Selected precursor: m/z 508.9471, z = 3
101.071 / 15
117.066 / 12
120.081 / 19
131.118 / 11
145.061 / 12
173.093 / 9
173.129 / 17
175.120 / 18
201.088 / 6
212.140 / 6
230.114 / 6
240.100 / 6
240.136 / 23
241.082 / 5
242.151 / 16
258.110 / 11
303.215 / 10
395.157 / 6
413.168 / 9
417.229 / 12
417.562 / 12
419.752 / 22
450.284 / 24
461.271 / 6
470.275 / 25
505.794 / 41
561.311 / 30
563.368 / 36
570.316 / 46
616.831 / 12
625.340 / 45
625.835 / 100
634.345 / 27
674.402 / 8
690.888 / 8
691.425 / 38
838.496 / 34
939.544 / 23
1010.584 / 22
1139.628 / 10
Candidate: GSLQEATFQLFKR (0.99)
Mods: none
Error: +6.4 ppm
Intensity explained: 89%
Bonds covered: 11 of 12
Protein match: ATP phosphoribosyltransferase (hisG, A0A6N7ITV0)
Precursor neutral mass: 1523.819 Da
Fragment annotation:
101.071 / 15 imm. Q
117.066 / 12 a2
120.081 / 19 imm. F
131.118 / 11 unknown
145.061 / 12 b2
173.093 / 9 AT internal
173.129 / 17 unknown
175.120 / 18 y1
201.088 / 6 EA internal
212.140 / 6 unknown
230.114 / 6 QE-CO internal
240.100 / 6 QE-H2O internal
240.136 / 23 b3-H2O
241.082 / 5 unknown
242.151 / 16 LQ internal
258.110 / 11 QE internal
303.215 / 10 y2
395.157 / 6 unknown
413.168 / 9 unknown
417.229 / 12 unknown
417.562 / 12 unknown
419.752 / 22 y6++
450.284 / 24 y3
461.271 / 6 y7-H2O++
470.275 / 25 y7++
505.794 / 41 y8++
561.311 / 30 y9-H2O++
563.368 / 36 y4
570.316 / 46 y9++
616.831 / 12 unknown
625.340 / 45 y10-H2O++
625.835 / 100 y10-NH3++
634.345 / 27 y10++
674.402 / 8 y5-NH3
690.888 / 8 y11++
691.425 / 38 y5
838.496 / 34 y6
939.544 / 23 y7
1010.584 / 22 y8
1139.628 / 10 y9

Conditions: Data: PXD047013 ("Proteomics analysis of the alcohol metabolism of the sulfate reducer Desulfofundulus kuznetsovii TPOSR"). Species: Desulfofundulus sp. TPOSR. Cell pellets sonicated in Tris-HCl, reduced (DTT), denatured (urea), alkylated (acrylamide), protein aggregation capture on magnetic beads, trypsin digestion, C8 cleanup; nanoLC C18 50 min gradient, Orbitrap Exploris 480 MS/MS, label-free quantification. Sample details: strain: TPOSR (DSM 110707); genome: GCF_011393055.1; material: cells; treatment: lactate (20 mM) as electron donor; time: mid-exponential phase. The proteins underwent trypsin digestion. Fragment spectra were generated by HCD and measured on Orbitrap Exploris 480.